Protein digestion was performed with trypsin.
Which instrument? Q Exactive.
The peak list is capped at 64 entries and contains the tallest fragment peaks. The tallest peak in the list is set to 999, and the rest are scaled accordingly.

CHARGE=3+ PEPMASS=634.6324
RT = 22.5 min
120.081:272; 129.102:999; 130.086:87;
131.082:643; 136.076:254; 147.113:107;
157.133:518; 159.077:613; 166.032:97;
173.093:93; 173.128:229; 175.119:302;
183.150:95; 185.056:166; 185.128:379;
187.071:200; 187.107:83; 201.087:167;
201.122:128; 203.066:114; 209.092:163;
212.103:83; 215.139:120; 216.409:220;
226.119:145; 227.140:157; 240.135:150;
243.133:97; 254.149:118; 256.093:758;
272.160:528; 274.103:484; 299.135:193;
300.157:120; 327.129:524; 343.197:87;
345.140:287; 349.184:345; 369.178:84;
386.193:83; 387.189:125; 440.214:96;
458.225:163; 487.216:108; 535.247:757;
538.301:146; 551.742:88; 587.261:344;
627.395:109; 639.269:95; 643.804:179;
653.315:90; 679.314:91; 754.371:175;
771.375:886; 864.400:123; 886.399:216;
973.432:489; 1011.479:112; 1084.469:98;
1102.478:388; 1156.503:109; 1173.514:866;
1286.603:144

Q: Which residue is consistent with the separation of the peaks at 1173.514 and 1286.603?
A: Peak-to-peak difference 113.089; matches leucine or isoleucine (L/I), residue mass 113.084.

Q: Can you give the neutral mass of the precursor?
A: The m/z less the proton mass (1.00728), all multiplied by 3, is 1900.875 Da.

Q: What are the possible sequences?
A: SAIADSAIAESDHVGESSR (0.99)

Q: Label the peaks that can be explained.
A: 771.375 is y7, 1173.514 is y11, 256.093 is ADS-H2O internal, 535.247 is y5, 131.082 is a2, 159.077 is b2, 272.160 is b3, 157.133 is AI-CO internal, 973.432 is y9, 274.103 is ADS internal, 1102.478 is y10, 185.128 is AI internal, 349.184 is y3, 587.261 is y11^2, 175.119 is y1, 345.140 is ADSA internal, 886.399 is y8, 187.071 is AD internal, 643.804 is y12^2, 201.087 is AE internal, 185.056 is DS-H2O internal, 458.225 is b5, 1286.603 is y12, 387.189 is IADS internal, 300.157 is IAD internal, 254.149 is b3-H2O, 203.066 is DS internal, 487.216 is y9^2, 1084.469 is y10-H2O, 440.214 is b5-H2O, 173.093 is AE-CO internal, 679.314 is y13^2, 551.742 is y10^2, 343.197 is b4, 386.193 is y7^2

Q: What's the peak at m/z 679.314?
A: The signal at m/z 679.314 is annotated y13^2: the last 13 residues (AIAESDHVGESSR), charge 2+.

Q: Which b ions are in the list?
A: b2, b3, b4 and b5.

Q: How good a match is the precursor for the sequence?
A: The theoretical value, m/z 634.6327, yields a relative error of -0.5 ppm.

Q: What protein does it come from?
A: Extracellular metalloprotease (CC77DRAFT_1040447, A0A177DM86, Alternaria alternata), residues 19 to 37.